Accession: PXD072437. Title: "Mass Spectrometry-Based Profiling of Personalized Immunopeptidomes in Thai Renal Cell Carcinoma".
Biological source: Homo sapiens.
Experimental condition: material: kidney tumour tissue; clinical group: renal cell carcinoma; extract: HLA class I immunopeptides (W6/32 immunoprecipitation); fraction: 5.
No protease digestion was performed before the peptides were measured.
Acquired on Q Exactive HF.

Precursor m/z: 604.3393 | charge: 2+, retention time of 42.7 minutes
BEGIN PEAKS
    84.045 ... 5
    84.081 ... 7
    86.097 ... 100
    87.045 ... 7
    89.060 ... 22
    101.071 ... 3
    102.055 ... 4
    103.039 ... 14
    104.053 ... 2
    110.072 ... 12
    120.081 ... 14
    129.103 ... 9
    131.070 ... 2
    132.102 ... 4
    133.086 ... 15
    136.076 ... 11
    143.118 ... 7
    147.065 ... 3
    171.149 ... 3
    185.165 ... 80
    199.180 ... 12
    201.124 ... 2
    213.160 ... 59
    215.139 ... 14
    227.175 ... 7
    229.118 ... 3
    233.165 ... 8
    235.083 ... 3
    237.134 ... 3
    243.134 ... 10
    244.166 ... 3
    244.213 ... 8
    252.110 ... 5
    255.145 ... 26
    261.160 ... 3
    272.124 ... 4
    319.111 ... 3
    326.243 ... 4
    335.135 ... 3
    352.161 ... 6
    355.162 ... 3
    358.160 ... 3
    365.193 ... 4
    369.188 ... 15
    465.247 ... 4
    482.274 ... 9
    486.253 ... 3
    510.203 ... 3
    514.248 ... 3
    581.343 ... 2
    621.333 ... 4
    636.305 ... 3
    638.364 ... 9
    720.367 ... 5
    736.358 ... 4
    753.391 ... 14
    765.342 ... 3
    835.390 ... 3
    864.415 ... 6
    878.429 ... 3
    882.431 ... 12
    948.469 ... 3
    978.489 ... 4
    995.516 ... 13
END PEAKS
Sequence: VLLEDGVLNHV, 99%
Molecular formula: C54H90N14O17 | Calculated mass: 1206.6608 Da | Matched intensity: 70% | Bond coverage: 8 of 10
Annotation: 84.045 is imm. E-H2O, 86.097 is imm. L/I, 102.055 is imm. E, 110.072 is imm. H, 185.165 is a2, 199.180 is internal LL-CO, 213.160 is b2, 215.139 is internal LE-CO, 227.175 is internal LL, 237.134 is y2-H2O, 243.134 is internal LE, 252.110 is internal NH, 255.145 is y2, 272.124 is internal DGV, 326.243 is b3, 352.161 is y3-NH3, 358.160 is internal LED, 365.193 is internal LNH, 369.188 is y3, 465.247 is y4-NH3, 482.274 is y4, 581.343 is y5, 621.333 is y6-NH3, 638.364 is y6, 736.358 is y7-NH3, 753.391 is y7, 864.415 is y8-H2O, 882.431 is y8, 978.489 is y9-NH3, 995.516 is y9